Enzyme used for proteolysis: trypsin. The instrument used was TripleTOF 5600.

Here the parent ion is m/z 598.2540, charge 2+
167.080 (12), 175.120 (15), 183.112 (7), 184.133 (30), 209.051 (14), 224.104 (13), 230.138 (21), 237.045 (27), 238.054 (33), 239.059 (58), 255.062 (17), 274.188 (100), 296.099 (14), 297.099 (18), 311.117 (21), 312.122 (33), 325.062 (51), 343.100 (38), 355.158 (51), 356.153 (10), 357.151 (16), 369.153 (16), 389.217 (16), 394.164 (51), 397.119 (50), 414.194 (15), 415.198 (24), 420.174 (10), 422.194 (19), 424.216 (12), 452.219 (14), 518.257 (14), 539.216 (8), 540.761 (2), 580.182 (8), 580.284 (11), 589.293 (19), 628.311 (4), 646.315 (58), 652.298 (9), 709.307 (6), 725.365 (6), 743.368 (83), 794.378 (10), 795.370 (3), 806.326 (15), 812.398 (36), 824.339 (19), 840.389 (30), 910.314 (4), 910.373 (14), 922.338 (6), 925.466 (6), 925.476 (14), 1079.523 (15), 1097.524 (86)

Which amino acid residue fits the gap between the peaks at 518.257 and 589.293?
The spacing comes out at 71.036. That corresponds to alanine (A), residue mass 71.037.

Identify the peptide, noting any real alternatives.
GDIS(ph)PGAEDVR
Estimated confidence: 99%
Could also be: none found

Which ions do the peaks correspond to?
175.120 (y1), 274.188 (y2), 355.158 (b4-H3PO4), 389.217 (y3), 452.219 (b5-H3PO4), 518.257 (y4), 589.293 (y5), 628.311 (y6-H2O), 646.315 (y6), 709.307 (b8-H3PO4), 725.365 (y7-H2O), 743.368 (y7), 812.398 (y8-H3PO4), 824.339 (b9-H3PO4), 910.373 (y8), 925.476 (y9-H3PO4)

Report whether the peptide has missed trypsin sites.
Missed sites: 0.

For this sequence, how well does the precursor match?
The deviation from the calculated m/z of 598.2532 is +1.4 ppm.

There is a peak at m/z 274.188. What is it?
m/z 274.188 represents y2, namely the last 2 residues (VR), charge 1+.

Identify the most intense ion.
m/z 274.188, ion y2, the last 2 residues (VR), charge 1+.